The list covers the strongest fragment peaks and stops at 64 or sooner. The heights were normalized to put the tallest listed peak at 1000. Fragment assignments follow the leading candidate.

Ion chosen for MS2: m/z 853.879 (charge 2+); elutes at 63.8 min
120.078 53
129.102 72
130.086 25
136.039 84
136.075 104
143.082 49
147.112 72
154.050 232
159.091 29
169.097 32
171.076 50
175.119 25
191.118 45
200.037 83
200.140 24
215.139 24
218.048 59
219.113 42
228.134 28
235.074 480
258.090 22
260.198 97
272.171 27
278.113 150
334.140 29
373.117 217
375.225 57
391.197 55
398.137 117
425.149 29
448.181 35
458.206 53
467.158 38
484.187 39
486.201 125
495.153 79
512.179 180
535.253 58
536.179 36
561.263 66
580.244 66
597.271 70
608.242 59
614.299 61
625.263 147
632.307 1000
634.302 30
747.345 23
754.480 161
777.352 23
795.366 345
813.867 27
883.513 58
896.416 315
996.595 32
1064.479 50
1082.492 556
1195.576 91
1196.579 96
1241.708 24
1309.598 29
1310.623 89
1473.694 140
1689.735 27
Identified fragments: {"y1+ +K": 147.112, "y2+ +L": 260.198, "y3+ +D": 375.225, "y4+ +C[Carbamidomethyl]": 535.253, "y5+ +P": 632.307, "y6+ +Y": 795.366, "y7+ +T": 896.416, "y8+ +W": 1082.492, "y9+ +I": 1195.576, "b2+ +SM[Oxidation]": 235.074, "b3+ +Y": 398.137, "b4+ +N": 512.179, "b5+ +I": 625.263, "y1-H2O+": 129.102, "y1-NH3+": 130.086, "y5-H2O+": 614.299, "y6-H2O+": 777.352, "y8-H2O+": 1064.479, "b2-CH4SO+": 171.076, "b3-CH4SO+": 334.140, "b4-CH4SO+": 448.181, "b4-NH3+": 495.153, "b5-CH4SO+": 561.263, "b5-NH3+": 608.242, "b6-CH4SO+": 747.345, "a4+": 484.187, "a5+": 597.271, "internal NI-CO": 200.140, "internal NI": 228.134, "internal PC[Carbamidomethyl]": 258.090, "internal YN": 278.113, "internal PC[Carbamidomethyl]D": 373.117, "internal YNI": 391.197, "internal M[Oxidation]YN": 425.149, "internal PC[Carbamidomethyl]DL": 486.201, "internal YPC[Carbamidomethyl]D": 536.179, "Y immonium": 136.075, "W immonium": 159.091, "y9+ iso1": 1196.579}
Top candidate: SM[Oxidation]YNIWTYPC[Carbamidomethyl]DLK
Probability correct: 99%
Mods: oxidation on M2 and carbamidomethylation on C10
Calculated mass: 1705.7480 Da
Backbone bonds with an ion: 11 of 12
From protein: Peptidase A1 domain-containing protein (SMACR_08186, A0A8S8ZKI9)
Taxon: Sordaria macrospora
Neutral mass: 1705.743 Da

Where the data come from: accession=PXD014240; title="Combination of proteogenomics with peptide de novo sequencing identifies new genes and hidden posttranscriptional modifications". The sample under study is from Sordaria macrospora. Sample conditions: strain: R19027 (wild type); genotype: wild type; genome: PRJNA391581; material: mycelium; time: 7 days; medium: BMM liquid medium; method: trypsin digestion, pH 8. Digest: trypsin.